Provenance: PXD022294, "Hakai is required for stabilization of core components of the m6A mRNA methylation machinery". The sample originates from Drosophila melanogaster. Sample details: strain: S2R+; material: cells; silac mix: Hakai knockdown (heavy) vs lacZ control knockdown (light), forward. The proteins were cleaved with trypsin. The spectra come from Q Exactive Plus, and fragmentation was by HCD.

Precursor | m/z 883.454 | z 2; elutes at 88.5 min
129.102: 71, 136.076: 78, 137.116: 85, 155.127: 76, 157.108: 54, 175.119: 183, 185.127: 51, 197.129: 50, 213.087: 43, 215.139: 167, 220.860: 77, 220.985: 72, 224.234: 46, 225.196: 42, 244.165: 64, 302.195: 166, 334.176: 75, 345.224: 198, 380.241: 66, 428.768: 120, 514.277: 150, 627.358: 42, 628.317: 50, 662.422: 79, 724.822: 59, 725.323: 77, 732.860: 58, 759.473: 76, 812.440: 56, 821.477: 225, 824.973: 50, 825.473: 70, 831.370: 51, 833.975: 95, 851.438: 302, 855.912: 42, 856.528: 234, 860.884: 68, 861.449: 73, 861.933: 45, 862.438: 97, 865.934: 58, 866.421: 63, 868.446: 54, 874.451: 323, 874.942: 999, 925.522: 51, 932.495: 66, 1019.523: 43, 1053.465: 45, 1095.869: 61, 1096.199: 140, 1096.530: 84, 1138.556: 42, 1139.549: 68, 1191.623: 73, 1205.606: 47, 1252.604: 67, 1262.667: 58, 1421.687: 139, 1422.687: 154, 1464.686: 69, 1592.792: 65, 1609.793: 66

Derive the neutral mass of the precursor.
Result 1764.893 Da; calc: (m/z − 1.00728) × 2.

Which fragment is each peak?
y1 +R at 175.12, y3 +LG at 345.22, y10 at 1139.55, y15 at 1609.79, b6 at 627.36, b9 +YAA at 932.50, b10 +S at 1019.52, b11 +W at 1205.61, b13 +SE at 1421.69, y1-H2O at 157.11, prec-H2O 2+ at 874.45, prec-NH3 2+ at 874.94, internal-VYA at 334.18, imm. Y at 136.08, b13 iso1 at 1422.69

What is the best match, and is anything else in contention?
RLGNSVYAASWSELGR
Estimated probability: 99%
Other contenders: none found

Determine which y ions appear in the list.
y1, y3, y10 and y15.

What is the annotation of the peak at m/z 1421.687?
That peak, m/z 1421.687, is b13: the first 13 residues (RLGNSVYAASWSE), charge 1+.

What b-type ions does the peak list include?
b6, b9, b10, b11 and b13.

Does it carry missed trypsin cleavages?
The number of missed sites is 1: after R1.